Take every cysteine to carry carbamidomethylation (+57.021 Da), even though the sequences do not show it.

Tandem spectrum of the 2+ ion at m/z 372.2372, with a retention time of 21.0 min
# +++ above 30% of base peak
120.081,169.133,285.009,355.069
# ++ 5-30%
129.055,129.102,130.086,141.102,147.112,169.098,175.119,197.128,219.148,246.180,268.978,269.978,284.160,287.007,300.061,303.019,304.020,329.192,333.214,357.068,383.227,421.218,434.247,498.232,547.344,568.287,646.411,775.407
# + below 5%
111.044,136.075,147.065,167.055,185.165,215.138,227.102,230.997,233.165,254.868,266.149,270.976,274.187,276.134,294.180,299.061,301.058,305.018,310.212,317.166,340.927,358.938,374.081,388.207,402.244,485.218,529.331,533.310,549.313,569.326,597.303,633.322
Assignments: y1-H2O+ at 129.102, y1-NH3+ at 130.086, y1+ at 147.112, a2+ at 169.133, b2+ at 197.128, y2+ at 246.180, b3+ at 310.212, y3+ at 333.214, y5-H2O+ at 529.331, y5+ at 547.344, y6+ at 646.411
Ranking: {"PVLTSVK": "near certain"}
Monoisotopic mass: 742.4589 Da
Precursor error: +1.3 ppm
Matched intensity: 24%
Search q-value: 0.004
Measured neutral mass: 742.460 Da
Peptide ends: one end was not made by the enzyme
Order not shown by the fragments: none

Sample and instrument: The peptides come from proteins digested with trypsin. Peptides were fragmented with HCD and the spectra were recorded on Q Exactive.